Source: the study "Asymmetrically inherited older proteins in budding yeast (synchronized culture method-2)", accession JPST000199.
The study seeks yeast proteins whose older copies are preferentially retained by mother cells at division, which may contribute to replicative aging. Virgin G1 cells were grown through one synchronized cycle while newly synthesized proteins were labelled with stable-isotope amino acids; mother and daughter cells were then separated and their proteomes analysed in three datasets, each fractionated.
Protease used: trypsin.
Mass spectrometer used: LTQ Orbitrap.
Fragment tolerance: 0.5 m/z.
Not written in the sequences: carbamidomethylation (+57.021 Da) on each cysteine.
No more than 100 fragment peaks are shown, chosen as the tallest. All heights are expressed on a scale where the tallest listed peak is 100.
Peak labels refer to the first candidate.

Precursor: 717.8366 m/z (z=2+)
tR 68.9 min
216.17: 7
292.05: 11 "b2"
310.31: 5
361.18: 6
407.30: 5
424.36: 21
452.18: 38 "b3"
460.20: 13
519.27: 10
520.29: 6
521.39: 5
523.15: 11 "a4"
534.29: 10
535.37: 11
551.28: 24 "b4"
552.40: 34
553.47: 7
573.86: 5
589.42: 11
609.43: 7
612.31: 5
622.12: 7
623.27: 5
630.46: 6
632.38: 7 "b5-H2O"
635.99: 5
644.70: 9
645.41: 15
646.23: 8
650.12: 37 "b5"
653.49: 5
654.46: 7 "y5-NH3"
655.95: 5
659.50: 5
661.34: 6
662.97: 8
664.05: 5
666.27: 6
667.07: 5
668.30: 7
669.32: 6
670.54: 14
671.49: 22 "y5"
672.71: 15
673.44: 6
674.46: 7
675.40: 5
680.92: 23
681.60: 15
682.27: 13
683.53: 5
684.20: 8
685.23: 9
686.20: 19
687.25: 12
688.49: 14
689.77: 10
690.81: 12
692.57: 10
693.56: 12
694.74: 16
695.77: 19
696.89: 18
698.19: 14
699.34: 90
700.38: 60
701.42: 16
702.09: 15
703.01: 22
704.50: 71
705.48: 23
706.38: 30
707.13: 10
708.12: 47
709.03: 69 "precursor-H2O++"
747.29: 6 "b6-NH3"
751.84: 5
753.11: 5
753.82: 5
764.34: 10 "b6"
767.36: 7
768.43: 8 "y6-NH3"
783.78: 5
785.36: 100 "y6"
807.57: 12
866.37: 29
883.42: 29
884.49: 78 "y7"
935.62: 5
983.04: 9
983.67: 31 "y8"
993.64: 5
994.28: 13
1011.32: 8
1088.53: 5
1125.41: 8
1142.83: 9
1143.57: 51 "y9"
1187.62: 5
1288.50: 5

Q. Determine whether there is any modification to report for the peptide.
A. Yes. Present: a heavy SILAC label on K11.

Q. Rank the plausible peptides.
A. CMCVVNLQNYK(+6.02)
ID confidence: 0.99